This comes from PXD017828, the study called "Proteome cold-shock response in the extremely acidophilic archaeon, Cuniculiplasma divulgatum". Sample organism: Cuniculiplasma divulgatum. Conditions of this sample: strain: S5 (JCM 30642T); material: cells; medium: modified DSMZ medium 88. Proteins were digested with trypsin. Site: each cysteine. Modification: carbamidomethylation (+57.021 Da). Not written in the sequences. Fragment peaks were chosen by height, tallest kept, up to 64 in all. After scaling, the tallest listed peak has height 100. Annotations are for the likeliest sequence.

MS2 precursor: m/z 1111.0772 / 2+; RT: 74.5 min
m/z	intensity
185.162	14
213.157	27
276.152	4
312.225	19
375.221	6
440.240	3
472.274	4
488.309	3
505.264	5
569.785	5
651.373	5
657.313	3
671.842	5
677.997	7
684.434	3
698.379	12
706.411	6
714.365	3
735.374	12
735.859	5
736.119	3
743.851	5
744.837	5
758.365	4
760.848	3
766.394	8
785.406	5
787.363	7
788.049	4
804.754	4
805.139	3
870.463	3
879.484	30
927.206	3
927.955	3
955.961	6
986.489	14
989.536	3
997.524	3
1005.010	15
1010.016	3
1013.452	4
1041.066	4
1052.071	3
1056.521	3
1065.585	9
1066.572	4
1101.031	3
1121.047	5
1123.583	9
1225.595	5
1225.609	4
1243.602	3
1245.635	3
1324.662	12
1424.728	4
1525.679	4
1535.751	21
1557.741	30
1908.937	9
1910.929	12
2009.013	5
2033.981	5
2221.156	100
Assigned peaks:
prec	2221.156
y7	879.484
b2	213.157
b3	312.225
y18^2	1005.010
a2	185.162
b13-18	1324.662
b7	698.379
y9	1065.585
y6	766.394
y3	375.221
y18	2009.013
b12-18	1225.595
int. IDYL	505.264
y5	651.373
y12	1424.728
y2	276.152
b12	1243.602
y4	488.309
ID: VIVPSDSVETESVIDYLVEK, 99%
Modified residues: none; Elemental formula: C99H161N21O36; Monoisotopic mass: 2220.1413 Da; Explained intensity: 53%